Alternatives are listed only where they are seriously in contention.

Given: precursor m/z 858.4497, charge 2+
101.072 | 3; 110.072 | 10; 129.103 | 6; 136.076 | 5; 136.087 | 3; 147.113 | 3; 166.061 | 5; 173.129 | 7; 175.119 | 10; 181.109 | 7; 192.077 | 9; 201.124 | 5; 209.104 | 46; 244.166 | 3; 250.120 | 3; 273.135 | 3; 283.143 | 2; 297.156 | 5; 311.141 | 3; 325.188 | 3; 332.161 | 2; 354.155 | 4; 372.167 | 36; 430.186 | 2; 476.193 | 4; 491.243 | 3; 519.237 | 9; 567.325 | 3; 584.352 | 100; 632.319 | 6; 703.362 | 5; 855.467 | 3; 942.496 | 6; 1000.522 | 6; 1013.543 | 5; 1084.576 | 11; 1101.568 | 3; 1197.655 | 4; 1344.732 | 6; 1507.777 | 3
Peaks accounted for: 175.12 y1 +R, 584.35 y6, 855.47 y9 +GVD, 942.50 y10 +S, 1013.54 y11 +A, 1084.58 y12 +A, 1197.66 y13 +L, 1344.73 y14 +F, 1507.78 y15 +Y, 209.10 b2 +AH, 372.17 b3 +Y, 519.24 b4 +F, 632.32 b5 +L, 703.36 b6 +A, 567.33 y6-NH3, 354.16 b3-H2O, 181.11 a2, 491.24 a4, 283.14 internal-YF-CO, 297.16 internal-PGAA, 311.14 internal-YF, 110.07 imm H, 136.08 imm Y
Sequences that fit:
* AHYFLAASGVDPGAAIR 0.99
Monoisotopic mass: 1714.8791 Da
Explained intensity: 81%
Bond coverage: 9 of 16
Protein: Nuclear pore protein (NCU01702, Q7RVQ2)
Residues: 273-289
Observed mass: 1714.885 Da
Residues the ladder does not order: A1-H2, G9-D11, P12-I16

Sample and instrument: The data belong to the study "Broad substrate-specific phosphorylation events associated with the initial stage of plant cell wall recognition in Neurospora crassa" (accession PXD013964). The specimen is from Neurospora crassa. Experimental condition: strain: FGSC 2489; genotype: wild type; medium: Vogel's salts, pre-grown on 2% sucrose; treatment: D-galacturonic acid + L-rhamnose; dose: 1 mM each; time: 2 minute. The digestion used trypsin. What were the spectra measured on? Q Exactive.